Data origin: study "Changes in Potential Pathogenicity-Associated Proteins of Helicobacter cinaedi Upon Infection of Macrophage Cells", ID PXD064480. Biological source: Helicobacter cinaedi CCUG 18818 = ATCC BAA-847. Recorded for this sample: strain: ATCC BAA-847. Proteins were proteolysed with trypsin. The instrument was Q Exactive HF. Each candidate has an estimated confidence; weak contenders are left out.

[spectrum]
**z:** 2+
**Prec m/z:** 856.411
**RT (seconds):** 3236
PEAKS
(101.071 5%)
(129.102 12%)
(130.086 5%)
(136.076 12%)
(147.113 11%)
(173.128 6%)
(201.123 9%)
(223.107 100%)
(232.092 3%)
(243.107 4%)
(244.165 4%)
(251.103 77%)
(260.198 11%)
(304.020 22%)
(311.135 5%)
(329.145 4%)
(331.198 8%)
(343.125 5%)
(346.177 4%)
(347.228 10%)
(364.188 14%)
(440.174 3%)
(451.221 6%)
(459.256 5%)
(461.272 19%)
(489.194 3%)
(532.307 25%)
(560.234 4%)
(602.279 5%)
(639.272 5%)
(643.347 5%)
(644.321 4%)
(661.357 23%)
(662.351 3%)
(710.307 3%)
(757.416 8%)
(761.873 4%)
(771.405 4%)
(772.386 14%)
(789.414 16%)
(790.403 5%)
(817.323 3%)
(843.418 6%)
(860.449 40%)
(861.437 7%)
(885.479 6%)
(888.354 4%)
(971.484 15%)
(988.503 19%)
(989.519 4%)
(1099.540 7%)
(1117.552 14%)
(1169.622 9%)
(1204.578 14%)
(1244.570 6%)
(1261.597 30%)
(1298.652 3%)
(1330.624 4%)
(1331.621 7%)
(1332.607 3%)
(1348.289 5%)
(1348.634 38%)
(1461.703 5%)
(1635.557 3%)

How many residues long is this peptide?
It contains 16 residues.

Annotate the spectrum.
* 101.071 = Q immonium
* 129.102 = y1-H2O
* 130.086 = y1-NH3
* 136.076 = Y immonium
* 147.113 = y1
* 173.128 = LS-CO internal
* 201.123 = LS internal
* 223.107 = a2
* 232.092 = SGS internal
* 251.103 = b2
* 260.198 = y2
* 311.135 = EQA-H2O internal
* 329.145 = EQA internal
* 346.177 = b3-H2O
* 347.228 = y3
* 364.188 = b3
* 451.221 = b4
* 461.272 = y4
* 532.307 = y5
* 643.347 = y6-H2O
* 644.321 = y6-NH3
* 661.357 = y6
* 771.405 = y7-H2O
* 772.386 = y7-NH3
* 789.414 = y7
* 843.418 = y8-NH3
* 860.449 = y8
* 971.484 = y9-NH3
* 988.503 = y9
* 1099.540 = y10-H2O
* 1117.552 = y10
* 1204.578 = y11
* 1244.570 = y12-NH3
* 1261.597 = y12
* 1330.624 = y13-H2O
* 1331.621 = y13-NH3
* 1348.634 = y13
* 1461.703 = y14

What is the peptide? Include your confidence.
SYLSGSEQAQEANSLK
Assignment confidence: almost certain
Other contenders: nothing close

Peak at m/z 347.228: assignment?
The peak at m/z 347.228 belongs to y3, i.e. the last 3 residues (SLK), charge 1+.

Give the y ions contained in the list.
y1, y2, y3, y4, y5, y6, y7, y8, y9, y10, y11, y12, y13 and y14.